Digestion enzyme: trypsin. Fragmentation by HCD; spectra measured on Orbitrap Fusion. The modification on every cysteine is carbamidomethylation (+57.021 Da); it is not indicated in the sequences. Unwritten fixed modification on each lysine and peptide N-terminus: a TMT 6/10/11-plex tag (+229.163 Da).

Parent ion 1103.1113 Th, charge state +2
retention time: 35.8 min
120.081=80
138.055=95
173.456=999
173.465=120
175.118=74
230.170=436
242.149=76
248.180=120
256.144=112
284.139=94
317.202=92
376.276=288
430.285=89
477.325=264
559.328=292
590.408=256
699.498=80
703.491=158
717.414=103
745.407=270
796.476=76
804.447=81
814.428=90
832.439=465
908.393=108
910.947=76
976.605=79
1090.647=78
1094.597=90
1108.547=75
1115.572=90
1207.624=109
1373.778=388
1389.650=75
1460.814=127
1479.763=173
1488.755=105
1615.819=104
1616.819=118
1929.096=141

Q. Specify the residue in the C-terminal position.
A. The residue is lysine (K).

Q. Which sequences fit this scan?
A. SLEWSPWNCILLTK
Match probability: 0.99

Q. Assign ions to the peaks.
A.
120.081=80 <n/a>
138.055=95 <n/a>
173.456=999 <n/a>
173.465=120 <n/a>
175.118=74 <n/a>
230.170=436 <tag ion>
242.149=76 <n/a>
248.180=120 <n/a>
256.144=112 <internal PW-CO>
284.139=94 <internal PW>
317.202=92 <b1+>
376.276=288 <y1+>
430.285=89 <b2+>
477.325=264 <y2+>
559.328=292 <b3+>
590.408=256 <y3+>
699.498=80 <n/a>
703.491=158 <y4+>
717.414=103 <a4+>
745.407=270 <b4+>
796.476=76 <n/a>
804.447=81 <a5+>
814.428=90 <b5-H2O+>
832.439=465 <b5+>
908.393=108 <n/a>
910.947=76 <n/a>
976.605=79 <y6+>
1090.647=78 <y7+>
1094.597=90 <precursor-NH3++>
1108.547=75 <n/a>
1115.572=90 <b7+>
1207.624=109 <n/a>
1373.778=388 <y9+>
1389.650=75 <b9+>
1460.814=127 <y10+>
1479.763=173 <n/a>
1488.755=105 <n/a>
1615.819=104 <b11+>
1616.819=118 <b11+ iso1>
1929.096=141 <n/a>

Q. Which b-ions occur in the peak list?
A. b1, b2, b3, b4, b5, b7, b9 and b11.

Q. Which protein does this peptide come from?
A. IQ motif and ubiquitin-like domain-containing protein (IQUB, Q8NA54), residues 704 to 717.

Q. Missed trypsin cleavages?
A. No.

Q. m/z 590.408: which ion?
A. m/z 590.408: y3+, the last 3 residues (LTK), charge 1+.